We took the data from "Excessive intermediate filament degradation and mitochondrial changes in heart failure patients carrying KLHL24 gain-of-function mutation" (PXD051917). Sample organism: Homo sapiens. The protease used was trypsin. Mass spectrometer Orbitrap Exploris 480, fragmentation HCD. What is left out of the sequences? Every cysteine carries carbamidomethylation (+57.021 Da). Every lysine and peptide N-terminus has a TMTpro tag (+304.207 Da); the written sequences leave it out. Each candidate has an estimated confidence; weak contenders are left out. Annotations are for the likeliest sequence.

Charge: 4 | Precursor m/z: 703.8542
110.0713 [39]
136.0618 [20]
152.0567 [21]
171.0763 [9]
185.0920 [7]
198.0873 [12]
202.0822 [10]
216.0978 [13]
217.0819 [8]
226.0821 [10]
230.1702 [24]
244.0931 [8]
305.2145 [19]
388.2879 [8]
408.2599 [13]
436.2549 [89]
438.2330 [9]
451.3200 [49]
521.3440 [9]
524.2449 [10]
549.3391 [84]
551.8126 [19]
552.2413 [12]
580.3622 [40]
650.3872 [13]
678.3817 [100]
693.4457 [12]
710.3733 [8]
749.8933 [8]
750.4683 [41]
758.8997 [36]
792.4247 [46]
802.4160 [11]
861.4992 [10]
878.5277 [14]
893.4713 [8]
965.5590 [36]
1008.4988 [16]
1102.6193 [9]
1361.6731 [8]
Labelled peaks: 451.3200 [y1 +K] | 580.3622 [y2 +E] | 693.4457 [y3 +L] | 750.4683 [y4 +G] | 878.5277 [y5 +Q] | 965.5590 [y6 +S] | 1102.6193 [y7 +H] | 551.8126 [y7(2+)] | 710.3733 [y10(2+) +STE] | 758.8997 [y11(2+) +P] | 802.4160 [y12(2+) +S] | 436.2549 [b1 +M] | 549.3391 [b2 +L] | 678.3817 [b3 +E] | 792.4247 [b4 +N] | 893.4713 [b5 +T] | 1008.4988 [b6 +D] | 861.4992 [y5-NH3] | 749.8933 [y11-H2O(2+)] | 408.2599 [a1] | 521.3440 [a2] | 650.3872 [a3] | 185.0920 [internal-SP] | 198.0873 [internal-NT-H2O] | 202.0822 [internal-NS] | 216.0978 [internal-NT] | 217.0819 [internal-TD] | 226.0821 [internal-EN-H2O] | 244.0931 [internal-EN] | 552.2413 [internal-PSTEH] | 110.0713 [imm H] | 305.2145 [cleaved tag]
Possible identities:
* MLENTDNSSPSTEHSQGLEK | high
Modified residues: only the fixed ones
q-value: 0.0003
Protein match: Zinc finger CCCH-type antiviral protein 1-like (ZC3HAV1L, Q96H79)
Taxon: Homo sapiens
Neutral mass: 2811.388 Da
Order not fixed by the main ion series: N7-S8, S11-E13